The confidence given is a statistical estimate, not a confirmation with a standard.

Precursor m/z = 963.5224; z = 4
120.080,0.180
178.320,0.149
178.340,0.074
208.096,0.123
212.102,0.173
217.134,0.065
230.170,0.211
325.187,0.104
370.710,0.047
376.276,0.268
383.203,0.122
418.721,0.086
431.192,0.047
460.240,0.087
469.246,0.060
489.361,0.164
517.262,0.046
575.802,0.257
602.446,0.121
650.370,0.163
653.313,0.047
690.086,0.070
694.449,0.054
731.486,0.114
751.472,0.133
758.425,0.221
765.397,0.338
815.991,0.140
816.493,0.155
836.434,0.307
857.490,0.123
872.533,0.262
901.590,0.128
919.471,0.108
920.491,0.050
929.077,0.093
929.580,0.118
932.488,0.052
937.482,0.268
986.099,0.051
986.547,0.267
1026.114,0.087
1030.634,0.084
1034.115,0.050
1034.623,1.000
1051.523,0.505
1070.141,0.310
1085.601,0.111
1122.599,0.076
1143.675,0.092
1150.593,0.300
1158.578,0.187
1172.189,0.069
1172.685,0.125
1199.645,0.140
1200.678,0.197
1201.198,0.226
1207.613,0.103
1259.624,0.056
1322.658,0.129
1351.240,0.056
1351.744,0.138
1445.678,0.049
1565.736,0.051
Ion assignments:
| m/z | ion |
|---|---|
| 376.276 | y1+ |
| 489.361 | y2+ |
| 602.446 | y3+ |
| 731.486 | y4+ |
| 901.590 | y6+ |
| 1030.634 | y7+ |
| 694.449 | y8++ |
| 751.472 | y9++ |
| 815.991 | y10++ |
| 872.533 | y11++ |
| 929.077 | y12++ |
| 986.099 | y13++ |
| 1034.623 | y14++ |
| 690.086 | y14+++ |
| 1070.141 | y15++ |
| 1143.675 | y16++ |
| 1172.189 | y17++ |
| 1351.240 | y21++ |
| 650.370 | b3+ |
| 765.397 | b4+ |
| 383.203 | b4++ |
| 836.434 | b5+ |
| 418.721 | b5++ |
| 937.482 | b6+ |
| 469.246 | b6++ |
| 1051.523 | b7+ |
| 1150.593 | b8+ |
| 575.802 | b8++ |
| 1207.613 | b9+ |
| 1565.736 | b13+ |
| 1026.114 | y14-NH3++ |
| 919.471 | b6-H2O+ |
| 460.240 | b6-H2O++ |
| 517.262 | b7-H2O++ |
| 653.313 | b10-NH3++ |
| 1122.599 | a8+ |
| 212.102 | internal PN |
| 325.187 | internal PNI |
| 120.080 | immonium F |
| 230.170 | intact tag |
| 816.493 | y10++ isotope |
| 929.580 | y12++ isotope |
| 1172.685 | y17++ isotope |
| 1351.744 | y21++ isotope |
Best hit: [TMT6plex]-YGK[Lactyl]DATNVGDEGGFAPNILENK[TMT6plex]EGLELLK[TMT6plex], moderate
Neutral mass: 3850.060 Da

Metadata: Source species: Homo sapiens. The sample: material: cultured cells. The proteins had been digested by trypsin. Acquisition: HCD on Orbitrap Fusion Lumos.